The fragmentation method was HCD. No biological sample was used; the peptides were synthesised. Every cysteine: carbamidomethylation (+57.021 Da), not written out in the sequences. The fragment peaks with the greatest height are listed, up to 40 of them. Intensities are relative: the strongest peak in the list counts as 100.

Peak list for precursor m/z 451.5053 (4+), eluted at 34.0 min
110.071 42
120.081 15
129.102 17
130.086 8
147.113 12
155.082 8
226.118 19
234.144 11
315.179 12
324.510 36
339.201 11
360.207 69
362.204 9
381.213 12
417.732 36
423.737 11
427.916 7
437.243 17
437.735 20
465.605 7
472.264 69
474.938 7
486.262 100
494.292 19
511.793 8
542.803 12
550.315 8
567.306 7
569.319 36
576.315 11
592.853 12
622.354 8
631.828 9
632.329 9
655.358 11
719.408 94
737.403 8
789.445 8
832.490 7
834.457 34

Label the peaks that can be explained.
imm. H 110.071, imm. F 120.081, y(1)-H2O 129.102, y(1)-NH3 130.086, y(1) 147.113, b(2) 155.082, b(3) 226.118, y(2) 234.144, b(11)³⁺ 324.510, int. LPQ 339.201, y(6)²⁺ 360.207, b(12)³⁺ 362.204, y(3) 381.213, b(10)²⁺ 417.732, b(14)³⁺ 437.243, b(15)³⁺ 474.938, b(11)²⁺ 486.262, y(4) 494.292, y(9)-H2O²⁺ 511.793, b(12)²⁺ 542.803, y(16)³⁺ 550.315, y(17)³⁺ 569.319, y(5) 622.354, b(14)²⁺ 655.358, y(6) 719.408, y(15)²⁺ 789.445, y(7) 832.490, b(10) 834.457

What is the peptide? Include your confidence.
PGAAAARPAAHLPQIFSK - 99%